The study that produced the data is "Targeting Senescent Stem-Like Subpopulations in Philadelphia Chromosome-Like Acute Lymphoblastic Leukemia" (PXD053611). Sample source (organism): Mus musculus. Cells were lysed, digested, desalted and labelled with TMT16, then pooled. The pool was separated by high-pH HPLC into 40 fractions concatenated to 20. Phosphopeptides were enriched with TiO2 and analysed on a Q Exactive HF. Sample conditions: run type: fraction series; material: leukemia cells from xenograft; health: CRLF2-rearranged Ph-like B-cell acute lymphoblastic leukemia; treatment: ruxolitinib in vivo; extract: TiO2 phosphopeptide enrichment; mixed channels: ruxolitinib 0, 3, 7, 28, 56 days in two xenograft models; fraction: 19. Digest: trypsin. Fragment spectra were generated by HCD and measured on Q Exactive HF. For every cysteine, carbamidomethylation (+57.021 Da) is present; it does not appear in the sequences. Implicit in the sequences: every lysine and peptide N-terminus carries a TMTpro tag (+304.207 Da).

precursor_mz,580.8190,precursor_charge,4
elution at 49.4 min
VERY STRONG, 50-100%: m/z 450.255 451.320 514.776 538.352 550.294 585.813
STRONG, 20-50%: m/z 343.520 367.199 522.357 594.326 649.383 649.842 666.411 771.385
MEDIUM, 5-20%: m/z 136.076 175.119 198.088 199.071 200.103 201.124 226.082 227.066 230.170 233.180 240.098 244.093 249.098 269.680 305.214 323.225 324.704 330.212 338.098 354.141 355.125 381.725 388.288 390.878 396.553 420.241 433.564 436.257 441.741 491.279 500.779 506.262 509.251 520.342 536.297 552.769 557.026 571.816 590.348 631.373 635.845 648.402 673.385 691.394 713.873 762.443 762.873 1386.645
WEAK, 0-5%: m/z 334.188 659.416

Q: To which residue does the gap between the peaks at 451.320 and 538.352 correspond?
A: For a gap of 87.032, the match is serine (S), with residue mass 87.032.

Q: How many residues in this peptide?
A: It has 15 residues.

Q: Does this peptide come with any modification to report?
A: No, none to report.

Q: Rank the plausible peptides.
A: {"RTAEHEAAQQDLQSK": "very high, 99%"}

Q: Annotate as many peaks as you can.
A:
200.103 int AQ
244.093 int QD
269.680 y2^2+
305.214 whole tag
324.704 y3-H2O^2+
343.520 b6^3+
367.199 b7^3+
381.725 b4^2+
390.878 b8^3+
433.564 b9^3+
441.741 b5-NH3^2+
450.255 b5^2+
451.320 y1
506.262 b6-NH3^2+
514.776 b6^2+
520.342 y2-H2O
538.352 y2
550.294 b7^2+
585.813 b8^2+
648.402 y3-H2O
649.383 y3-NH3
649.842 b9^2+
666.411 y3
713.873 b10^2+
762.443 b4
762.873 b11-NH3^2+
771.385 b11^2+

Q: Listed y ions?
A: y1, y2 and y3.